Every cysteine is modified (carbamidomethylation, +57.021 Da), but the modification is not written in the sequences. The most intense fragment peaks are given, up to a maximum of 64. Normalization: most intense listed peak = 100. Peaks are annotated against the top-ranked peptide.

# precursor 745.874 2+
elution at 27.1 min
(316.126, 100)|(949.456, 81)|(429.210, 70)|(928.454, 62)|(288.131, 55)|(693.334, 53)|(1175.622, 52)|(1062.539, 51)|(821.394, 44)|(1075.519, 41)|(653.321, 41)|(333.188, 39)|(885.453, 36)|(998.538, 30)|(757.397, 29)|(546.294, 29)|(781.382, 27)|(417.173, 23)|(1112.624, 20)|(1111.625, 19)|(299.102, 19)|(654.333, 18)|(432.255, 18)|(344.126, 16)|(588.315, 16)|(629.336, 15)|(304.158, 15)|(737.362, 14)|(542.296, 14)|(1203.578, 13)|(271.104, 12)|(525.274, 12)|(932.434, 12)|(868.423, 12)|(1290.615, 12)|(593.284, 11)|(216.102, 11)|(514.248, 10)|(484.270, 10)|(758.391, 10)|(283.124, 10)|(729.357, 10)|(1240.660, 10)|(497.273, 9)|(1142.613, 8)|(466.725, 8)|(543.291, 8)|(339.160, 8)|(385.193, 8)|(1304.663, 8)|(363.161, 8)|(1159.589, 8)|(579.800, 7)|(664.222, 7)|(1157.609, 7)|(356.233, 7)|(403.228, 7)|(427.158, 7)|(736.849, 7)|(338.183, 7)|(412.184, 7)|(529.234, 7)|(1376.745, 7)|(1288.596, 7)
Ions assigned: 333.188 y(3) +GTR, 432.255 y(4) +V, 546.294 y(5) +N, 693.334 y(6) +M[Oxidation], 821.394 y(7) +Q, 949.456 y(8) +Q, 1062.539 y(9) +L, 1175.622 y(10) +L, 588.315 y(10)^2, 1304.663 y(11) +E, 316.126 b(2) +WE, 429.210 b(3) +L, 542.296 b(4) +L, 629.336 y(6)-CH4SO, 757.397 y(7)-CH4SO, 885.453 y(8)-CH4SO, 932.434 y(8)-NH3, 466.725 y(8)-NH3^2, 998.538 y(9)-CH4SO, 1111.625 y(10)-CH4SO, 1157.609 y(10)-H2O, 579.800 y(10)-NH3^2, 1240.660 y(11)-CH4SO, 653.321 b(5)-NH3, 781.382 b(6)-NH3, 288.131 a(2), 737.362 prec-NH3^2, 1112.624 y(10)-CH4SO iso1
ID: WELLQQM[Oxidation]NVGTR
Est. probability: 90%
Molecular formula: C64H103N19O20S | Theoretical neutral mass: 1489.7347 Da | Cleavages seen: 9 of 11 | Observed mass: 1489.733 Da
Another precursor seems to contribute: NSSQFFQSYVER/2 at m/z 746.35, with 403.228 y(3), 417.173 b(4), 928.454 y(7), 1075.519 y(8), 1203.578 y(9), 1290.615 y(10)

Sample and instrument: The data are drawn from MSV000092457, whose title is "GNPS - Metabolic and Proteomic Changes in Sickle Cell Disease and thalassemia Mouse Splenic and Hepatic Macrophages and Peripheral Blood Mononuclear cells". Sample organism: Mus musculus. Sample conditions: material: spleen macrophages; health: beta-thalassemia; genotype: Hbbth3/+ (heterozygous beta1/beta2 globin deletion). The peptides result from digestion with trypsin. Spectra from timsTOF Pro 2.